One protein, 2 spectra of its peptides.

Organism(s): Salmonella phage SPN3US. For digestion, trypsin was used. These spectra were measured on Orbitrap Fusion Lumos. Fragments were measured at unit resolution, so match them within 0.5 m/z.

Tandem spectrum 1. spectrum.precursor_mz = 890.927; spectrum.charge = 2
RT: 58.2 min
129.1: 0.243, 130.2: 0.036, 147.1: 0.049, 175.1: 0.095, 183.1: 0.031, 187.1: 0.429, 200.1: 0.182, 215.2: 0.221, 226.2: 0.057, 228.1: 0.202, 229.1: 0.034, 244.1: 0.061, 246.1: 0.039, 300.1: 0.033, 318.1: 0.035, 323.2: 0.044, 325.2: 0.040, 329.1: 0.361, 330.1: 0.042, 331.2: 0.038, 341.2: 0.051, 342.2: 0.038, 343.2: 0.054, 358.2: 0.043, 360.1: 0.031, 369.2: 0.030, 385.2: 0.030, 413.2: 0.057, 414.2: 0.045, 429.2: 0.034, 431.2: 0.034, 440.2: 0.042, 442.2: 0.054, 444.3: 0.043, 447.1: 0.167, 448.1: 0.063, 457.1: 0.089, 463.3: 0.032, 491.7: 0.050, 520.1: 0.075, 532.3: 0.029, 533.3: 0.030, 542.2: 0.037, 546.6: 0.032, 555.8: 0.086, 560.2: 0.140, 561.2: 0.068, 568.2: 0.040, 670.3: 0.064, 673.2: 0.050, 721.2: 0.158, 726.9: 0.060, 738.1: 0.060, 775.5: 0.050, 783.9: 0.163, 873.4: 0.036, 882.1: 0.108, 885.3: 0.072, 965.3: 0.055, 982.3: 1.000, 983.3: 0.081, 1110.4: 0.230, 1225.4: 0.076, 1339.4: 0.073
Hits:
1) TINLNDKPFW[Dioxidation]C[Carbamidomethyl]NAR, probability 90%
Peak annotations:
m/z 175.1: y1
m/z 187.1: a2
m/z 215.2: b2
m/z 228.1: y2-H2O
m/z 246.1: y2
m/z 329.1: b3
m/z 343.2: y3-NH3
m/z 360.1: y3
m/z 442.2: b4
m/z 491.7: y7(2+)
m/z 520.1: y4
m/z 555.8: y8(2+)
m/z 670.3: y10(2+)
m/z 721.2: y5-NH3
m/z 726.9: y11(2+)
m/z 738.1: y5
m/z 783.9: y12(2+)
m/z 882.1: p-H2O(2+)
m/z 885.3: y6
m/z 965.3: y7-NH3
m/z 982.3: y7
m/z 983.3: y7 13C
m/z 1110.4: y8
m/z 1225.4: y9

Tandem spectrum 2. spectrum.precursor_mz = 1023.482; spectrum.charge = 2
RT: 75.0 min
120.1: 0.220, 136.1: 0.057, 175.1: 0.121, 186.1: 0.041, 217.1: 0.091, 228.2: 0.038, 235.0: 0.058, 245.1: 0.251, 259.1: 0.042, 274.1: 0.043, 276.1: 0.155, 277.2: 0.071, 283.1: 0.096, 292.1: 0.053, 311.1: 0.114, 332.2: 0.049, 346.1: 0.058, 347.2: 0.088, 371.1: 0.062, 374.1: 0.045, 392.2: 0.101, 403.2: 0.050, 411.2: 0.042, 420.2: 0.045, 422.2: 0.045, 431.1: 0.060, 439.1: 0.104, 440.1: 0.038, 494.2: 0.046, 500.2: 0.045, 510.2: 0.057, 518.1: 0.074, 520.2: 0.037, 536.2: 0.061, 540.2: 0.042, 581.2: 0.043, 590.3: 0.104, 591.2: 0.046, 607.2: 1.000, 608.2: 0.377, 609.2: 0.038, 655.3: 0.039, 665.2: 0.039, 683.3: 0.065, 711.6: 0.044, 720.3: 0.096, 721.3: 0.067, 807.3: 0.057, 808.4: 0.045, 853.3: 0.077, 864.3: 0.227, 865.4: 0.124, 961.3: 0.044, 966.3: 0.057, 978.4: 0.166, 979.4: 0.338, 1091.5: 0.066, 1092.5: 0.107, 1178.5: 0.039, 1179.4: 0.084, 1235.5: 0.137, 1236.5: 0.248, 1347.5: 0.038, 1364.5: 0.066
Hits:
1) DEFSGFQGSINGSIPAYTR, probability 99%
Peak annotations:
m/z 120.1: F immonium
m/z 136.1: Y immonium
m/z 175.1: y1
m/z 217.1: a2
m/z 245.1: b2
m/z 259.1: y2-NH3
m/z 276.1: y2
m/z 374.1: b3-H2O
m/z 392.2: b3
m/z 422.2: y3-NH3
m/z 439.1: y3
m/z 440.1: y3 13C
m/z 510.2: y4
m/z 518.1: b5-H2O
m/z 536.2: b5
m/z 607.2: y5
m/z 608.2: y5 13C
m/z 655.3: a6
m/z 665.2: b6-H2O
m/z 683.3: b6
m/z 720.3: y6
m/z 807.3: y7
m/z 864.3: y8
m/z 865.4: y8 13C
m/z 961.3: y9-NH3
m/z 978.4: y9
m/z 1091.5: y10
m/z 1178.5: y11
m/z 1235.5: y12

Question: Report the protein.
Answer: Uncharacterized protein (SPN3US_0181, G5DES4).

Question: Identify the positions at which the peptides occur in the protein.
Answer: DEFSGFQGSINGSIPAYTR (35-53), TINLNDKPFWCNAR (54-67).

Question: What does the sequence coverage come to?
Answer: 20% of the sequence (33 out of 163 residues).